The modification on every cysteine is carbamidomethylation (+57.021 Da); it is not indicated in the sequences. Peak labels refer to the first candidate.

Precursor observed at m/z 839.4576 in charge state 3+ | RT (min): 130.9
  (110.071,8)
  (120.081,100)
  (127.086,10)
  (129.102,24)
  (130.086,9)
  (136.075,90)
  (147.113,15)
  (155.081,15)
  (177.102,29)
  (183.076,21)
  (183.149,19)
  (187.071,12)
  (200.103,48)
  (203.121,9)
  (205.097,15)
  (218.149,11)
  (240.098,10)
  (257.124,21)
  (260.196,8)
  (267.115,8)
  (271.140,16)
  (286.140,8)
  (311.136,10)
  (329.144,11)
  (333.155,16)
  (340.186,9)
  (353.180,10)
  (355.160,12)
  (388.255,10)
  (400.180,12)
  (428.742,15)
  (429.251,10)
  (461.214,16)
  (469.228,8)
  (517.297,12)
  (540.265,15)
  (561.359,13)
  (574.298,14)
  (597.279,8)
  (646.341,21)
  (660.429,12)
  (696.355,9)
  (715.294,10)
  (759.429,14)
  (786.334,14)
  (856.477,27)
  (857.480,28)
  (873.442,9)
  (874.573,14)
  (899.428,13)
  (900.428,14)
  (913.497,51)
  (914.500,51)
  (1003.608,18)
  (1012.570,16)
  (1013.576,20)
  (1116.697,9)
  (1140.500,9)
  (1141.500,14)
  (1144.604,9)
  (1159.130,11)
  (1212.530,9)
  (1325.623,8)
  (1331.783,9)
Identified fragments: 147.11 y(1)+ | 260.20 y(2)+ | 561.36 y(5)+ | 660.43 y(6)+ | 874.57 y(8)+ | 1003.61 y(9)+ | 1116.70 y(10)+ | 1331.78 y(12)+ | 1159.13 y(21)++ | 200.10 b(2)+ | 271.14 b(3)+ | 400.18 b(4)+ | 129.10 y(1)-H2O+ | 130.09 y(1)-NH3+ | 183.08 b(2)-NH3+
Best hit: AQAEQALSEKESQIETLVTSLLK
Confidence: 0.90
PTMs: none | Chemical formula: C108H186N28O40 | Precursor mass error: +5.1 ppm | Explained intensity: 21% | Bond coverage: 11 of 22 | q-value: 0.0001 | Protein: Melanoma inhibitory activity protein 2 (Mia2, Q91ZV0) | Observed mass: 2515.351 Da

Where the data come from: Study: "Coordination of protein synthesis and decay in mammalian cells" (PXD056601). Origin (species): Mus musculus. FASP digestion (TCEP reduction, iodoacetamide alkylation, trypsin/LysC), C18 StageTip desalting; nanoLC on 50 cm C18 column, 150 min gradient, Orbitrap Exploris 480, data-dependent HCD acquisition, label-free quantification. Enzyme used for proteolysis: trypsin. How were the spectra acquired? On Orbitrap Exploris 480, using HCD.